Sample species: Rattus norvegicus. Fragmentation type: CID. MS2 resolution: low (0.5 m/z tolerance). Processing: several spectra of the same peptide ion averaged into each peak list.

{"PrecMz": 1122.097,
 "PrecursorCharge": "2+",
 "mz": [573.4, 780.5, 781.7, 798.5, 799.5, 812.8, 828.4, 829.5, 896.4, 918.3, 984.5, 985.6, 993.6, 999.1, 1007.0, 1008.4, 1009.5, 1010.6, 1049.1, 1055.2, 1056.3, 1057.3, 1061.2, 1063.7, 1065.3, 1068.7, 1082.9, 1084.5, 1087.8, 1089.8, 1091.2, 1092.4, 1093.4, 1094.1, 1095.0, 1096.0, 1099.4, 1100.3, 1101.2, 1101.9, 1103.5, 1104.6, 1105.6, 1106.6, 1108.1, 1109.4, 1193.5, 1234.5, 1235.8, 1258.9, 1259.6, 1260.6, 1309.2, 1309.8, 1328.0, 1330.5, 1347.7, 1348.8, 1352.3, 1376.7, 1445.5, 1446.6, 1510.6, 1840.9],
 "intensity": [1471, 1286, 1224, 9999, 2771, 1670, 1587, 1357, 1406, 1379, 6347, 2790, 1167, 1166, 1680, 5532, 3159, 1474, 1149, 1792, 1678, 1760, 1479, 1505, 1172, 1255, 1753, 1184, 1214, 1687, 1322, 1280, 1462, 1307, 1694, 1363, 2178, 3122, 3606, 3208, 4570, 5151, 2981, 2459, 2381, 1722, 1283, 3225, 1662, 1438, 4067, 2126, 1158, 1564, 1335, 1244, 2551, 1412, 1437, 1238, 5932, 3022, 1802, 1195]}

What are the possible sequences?
LDYLDLYLIHWPQGLQAGK
Match confidence: very strong

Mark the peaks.
573.4: y6; 780.5: y8-H2O; 798.5: y8; 799.5: y8 isotope; 896.4: b7; 984.5: y9; 985.6: y9 isotope; 1008.4: y17^2; 1049.1: b18^2; 1104.6: b9-H2O or y10-NH3; 1234.5: y11; 1259.6: b10; 1260.6: b10 isotope; 1347.7: y12; 1348.8: y12 isotope; 1445.5: b11; 1446.6: b11 isotope; 1510.6: y13; 1840.9: b15

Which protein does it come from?
Aldo-keto reductase family 1 member B7 (Akr1b7, Q5RJP0), residues 102 to 120.